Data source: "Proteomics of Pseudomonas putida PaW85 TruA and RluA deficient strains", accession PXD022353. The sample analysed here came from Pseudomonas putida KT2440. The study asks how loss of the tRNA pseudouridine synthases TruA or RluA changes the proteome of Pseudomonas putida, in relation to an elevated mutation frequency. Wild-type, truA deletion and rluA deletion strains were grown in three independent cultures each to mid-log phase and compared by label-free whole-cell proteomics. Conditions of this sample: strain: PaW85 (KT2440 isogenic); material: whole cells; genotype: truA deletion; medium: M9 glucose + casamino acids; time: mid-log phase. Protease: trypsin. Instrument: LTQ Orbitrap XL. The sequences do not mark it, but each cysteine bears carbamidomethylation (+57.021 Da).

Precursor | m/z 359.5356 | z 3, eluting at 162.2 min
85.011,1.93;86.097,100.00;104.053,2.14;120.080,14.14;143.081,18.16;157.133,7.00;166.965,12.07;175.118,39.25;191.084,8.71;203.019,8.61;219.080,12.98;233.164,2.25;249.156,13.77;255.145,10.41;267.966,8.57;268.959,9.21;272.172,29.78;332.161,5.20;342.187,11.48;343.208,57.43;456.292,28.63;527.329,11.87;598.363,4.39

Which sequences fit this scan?
SMIFAAIAPR
How sure: 99%

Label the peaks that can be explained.
175.118 → y1
272.172 → y2
343.208 → y3
456.292 → y4
527.329 → y5
598.363 → y6
219.080 → b2
332.161 → b3
255.145 → y2-NH3
191.084 → a2
143.081 → int AA
86.097 → immonium L/I
104.053 → immonium M
120.080 → immonium F

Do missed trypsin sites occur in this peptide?
No missed sites.

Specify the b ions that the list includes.
b2 and b3.

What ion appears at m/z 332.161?
Peak at m/z 332.161, assigned b3: the first 3 residues (SMI), charge 1+.

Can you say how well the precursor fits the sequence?
The mass error is +0.1 ppm, as the calculated m/z is 359.5356.